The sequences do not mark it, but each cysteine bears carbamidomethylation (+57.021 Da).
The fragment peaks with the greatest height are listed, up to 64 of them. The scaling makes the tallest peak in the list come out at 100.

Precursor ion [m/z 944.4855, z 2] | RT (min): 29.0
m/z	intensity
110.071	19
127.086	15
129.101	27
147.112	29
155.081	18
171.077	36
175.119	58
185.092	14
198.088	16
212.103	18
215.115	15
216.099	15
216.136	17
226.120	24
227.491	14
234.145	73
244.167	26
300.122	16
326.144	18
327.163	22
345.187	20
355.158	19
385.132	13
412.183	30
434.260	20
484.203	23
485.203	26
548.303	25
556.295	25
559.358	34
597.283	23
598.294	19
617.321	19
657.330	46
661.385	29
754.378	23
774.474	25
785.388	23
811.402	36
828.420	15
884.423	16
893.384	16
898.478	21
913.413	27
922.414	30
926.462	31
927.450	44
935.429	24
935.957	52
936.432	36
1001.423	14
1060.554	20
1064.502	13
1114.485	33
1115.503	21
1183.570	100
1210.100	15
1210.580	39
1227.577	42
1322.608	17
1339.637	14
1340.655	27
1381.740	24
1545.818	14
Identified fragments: 147.112 y1, 234.145 y2, 434.260 y4, 548.303 y5, 661.385 y6, 774.474 y7, 1381.740 y12, 216.099 b3, 1114.485 b10, 1227.577 b11, 1340.655 b12, 129.101 y1-H2O, 216.136 y2-H2O, 828.420 y14-NH3++, 198.088 b3-H2O, 326.144 b4-H2O, 935.957 parent-NH3++, 110.071 imm. H
Leading candidate: GGTQYDQNHLILNTVSK - 0.99
Calculated mass: 1886.9486 Da | Intensity explained: 30% | Species: Bos taurus | Order not fixed by the main ion series: G1-T3, Q4-Y5, D6-L10, T14-V15

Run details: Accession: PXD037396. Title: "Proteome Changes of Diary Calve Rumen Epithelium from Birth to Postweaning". The sample was prepared from Bos taurus. Digestion enzyme: trypsin. Setup: Q Exactive HF, HCD.